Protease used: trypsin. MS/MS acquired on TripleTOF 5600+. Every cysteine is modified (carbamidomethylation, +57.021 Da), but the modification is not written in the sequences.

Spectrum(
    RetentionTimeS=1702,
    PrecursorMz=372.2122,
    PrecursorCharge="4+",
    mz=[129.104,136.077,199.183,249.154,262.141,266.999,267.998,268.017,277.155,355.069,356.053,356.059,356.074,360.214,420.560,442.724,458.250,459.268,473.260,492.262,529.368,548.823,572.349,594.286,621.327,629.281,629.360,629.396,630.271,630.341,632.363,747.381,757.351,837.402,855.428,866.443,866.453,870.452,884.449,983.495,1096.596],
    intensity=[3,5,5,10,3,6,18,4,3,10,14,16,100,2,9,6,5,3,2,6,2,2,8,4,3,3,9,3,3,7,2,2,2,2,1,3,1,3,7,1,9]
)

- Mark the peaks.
  420.560 -> y10 3+; 1096.596 -> b9; 630.341 -> y10 2+; 884.449 -> y7; 442.724 -> y7 2+; 492.262 -> b8 2+; 199.183 -> a2; 136.077 -> imm Y; 458.250 -> y11 3+; 866.443 -> y7-H2O; 621.327 -> y10-H2O 2+; 129.104 -> y1-H2O; 262.141 -> y2; 747.381 -> y6; 632.363 -> y5

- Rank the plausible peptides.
  IIYLVHDELKDK (99%)

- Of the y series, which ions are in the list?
  y2, y5, y6, y7, y10 and y11.